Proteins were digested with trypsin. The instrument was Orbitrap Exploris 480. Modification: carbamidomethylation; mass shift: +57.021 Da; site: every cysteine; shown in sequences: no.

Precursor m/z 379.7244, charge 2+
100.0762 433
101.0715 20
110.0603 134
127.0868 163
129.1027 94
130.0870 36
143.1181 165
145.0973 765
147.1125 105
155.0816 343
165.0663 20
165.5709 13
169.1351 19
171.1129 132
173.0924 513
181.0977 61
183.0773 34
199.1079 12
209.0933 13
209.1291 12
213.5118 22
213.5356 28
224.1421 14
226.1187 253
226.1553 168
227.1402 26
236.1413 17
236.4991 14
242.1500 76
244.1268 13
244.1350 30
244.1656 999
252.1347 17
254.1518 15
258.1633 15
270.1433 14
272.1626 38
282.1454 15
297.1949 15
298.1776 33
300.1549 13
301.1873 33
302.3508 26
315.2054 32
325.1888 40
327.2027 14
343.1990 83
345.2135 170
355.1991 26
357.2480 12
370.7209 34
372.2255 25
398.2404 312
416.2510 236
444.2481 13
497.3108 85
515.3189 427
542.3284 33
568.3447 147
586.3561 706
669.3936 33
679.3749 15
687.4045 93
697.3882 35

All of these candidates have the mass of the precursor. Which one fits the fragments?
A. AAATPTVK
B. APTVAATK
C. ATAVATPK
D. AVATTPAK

ATAVATPK (C).

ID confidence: 99%
Fragment assignments:
mz,ion
147.1125,y1
244.1656,y2
345.2135,y3
416.2510,y4
515.3189,y5
258.1633,y5(2+)
586.3561,y6
687.4045,y7
173.0924,b2
244.1268,b3
343.1990,b4
129.1027,y1-18
130.0870,y1-17
226.1553,y2-18
227.1402,y2-17
327.2027,y3-18
398.2404,y4-18
497.3108,y5-18
568.3447,y6-18
669.3936,y7-18
155.0816,b2-18
226.1187,b3-18
325.1888,b4-18
145.0973,a2
315.2054,a4
370.7209,precursor-18(2+)
143.1181,internal AV-28
171.1129,internal AV
181.0977,internal TP-18
199.1079,internal TP
242.1500,internal AVA
252.1347,internal ATP-18
254.1518,internal TAV-18
270.1433,internal ATP
272.1626,internal TAV